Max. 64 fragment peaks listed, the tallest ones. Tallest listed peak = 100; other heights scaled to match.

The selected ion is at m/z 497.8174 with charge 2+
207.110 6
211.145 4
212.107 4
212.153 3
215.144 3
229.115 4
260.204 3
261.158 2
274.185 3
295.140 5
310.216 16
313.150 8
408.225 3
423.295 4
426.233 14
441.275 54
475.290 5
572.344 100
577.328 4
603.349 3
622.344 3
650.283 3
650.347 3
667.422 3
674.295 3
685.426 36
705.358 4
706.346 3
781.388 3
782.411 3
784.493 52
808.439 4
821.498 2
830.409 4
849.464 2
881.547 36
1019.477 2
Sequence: IPVIPNTIK
Est. probability: 99%
Modifications: none | Formula: C47H83N11O12 | Precursor mass error: -2.0 ppm | Explained intensity: 82% | Cleavages seen: 5 of 8 | Observed mass: 993.620 Da | Order not fixed by the main ion series: N6-K9
Peak assignments: 211.145: b2 | 295.140: int PNT-H2O | 310.216: b3 | 313.150: int PNT | 423.295: b4 | 426.233: int IPNT | 441.275: y8^2 | 475.290: y4 | 572.344: y5 | 667.422: y6-H2O | 685.426: y6 | 784.493: y7 | 881.547: y8

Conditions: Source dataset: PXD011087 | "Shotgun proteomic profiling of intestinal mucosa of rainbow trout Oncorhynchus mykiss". The sample originates from Oncorhynchus mykiss. Recorded for this sample: material: posterior intestinal mucosa; treatment: mock exposure (sterile tryptic soya broth); time: 3 days post exposure; extract: FASP tryptic digest. Proteins were cut into peptides with trypsin. What were the spectra measured on? TripleTOF 5600.